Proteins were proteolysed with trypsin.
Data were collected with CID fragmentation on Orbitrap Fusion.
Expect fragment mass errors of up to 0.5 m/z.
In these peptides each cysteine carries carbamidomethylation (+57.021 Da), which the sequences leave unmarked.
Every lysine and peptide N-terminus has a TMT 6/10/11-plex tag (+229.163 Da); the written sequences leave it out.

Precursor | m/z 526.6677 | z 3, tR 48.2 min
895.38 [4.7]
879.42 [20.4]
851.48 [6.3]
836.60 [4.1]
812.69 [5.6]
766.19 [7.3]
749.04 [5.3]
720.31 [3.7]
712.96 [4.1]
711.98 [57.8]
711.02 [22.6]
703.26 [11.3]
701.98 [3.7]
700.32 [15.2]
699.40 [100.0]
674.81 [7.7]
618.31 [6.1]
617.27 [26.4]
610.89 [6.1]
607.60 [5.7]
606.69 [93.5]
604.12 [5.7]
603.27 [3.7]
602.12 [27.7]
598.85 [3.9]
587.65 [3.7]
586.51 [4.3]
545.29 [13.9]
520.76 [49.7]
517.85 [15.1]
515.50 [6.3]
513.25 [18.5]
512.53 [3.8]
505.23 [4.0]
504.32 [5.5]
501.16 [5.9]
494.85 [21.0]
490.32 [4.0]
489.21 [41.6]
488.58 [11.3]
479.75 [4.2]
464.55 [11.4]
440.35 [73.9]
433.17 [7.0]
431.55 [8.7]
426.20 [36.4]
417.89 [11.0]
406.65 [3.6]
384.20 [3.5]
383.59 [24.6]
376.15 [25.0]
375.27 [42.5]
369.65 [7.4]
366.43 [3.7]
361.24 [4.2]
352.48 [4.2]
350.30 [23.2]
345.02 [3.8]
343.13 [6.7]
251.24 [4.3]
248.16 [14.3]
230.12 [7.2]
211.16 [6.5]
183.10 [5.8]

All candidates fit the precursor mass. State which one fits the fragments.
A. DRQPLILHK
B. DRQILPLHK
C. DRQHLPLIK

C, i.e. DRQHLPLIK. Matched ions (b and y): 7 for A, 8 for B and 17 for C.

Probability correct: 99%
Annotation: {"b1": 345.02, "y4^2+": 350.30, "y1": 376.15, "b4^2+": 383.59, "y5^2+": 406.65, "b5^2+": 440.35, "b6^2+": 488.58, "y2": 489.21, "y2 isotope": 490.32, "b2": 501.16, "precursor-H2O^3+": 520.76, "b7^2+": 545.29, "b8^2+": 602.12, "y8^2+": 617.27, "y4": 699.40, "y4 isotope": 700.32, "b5": 879.42}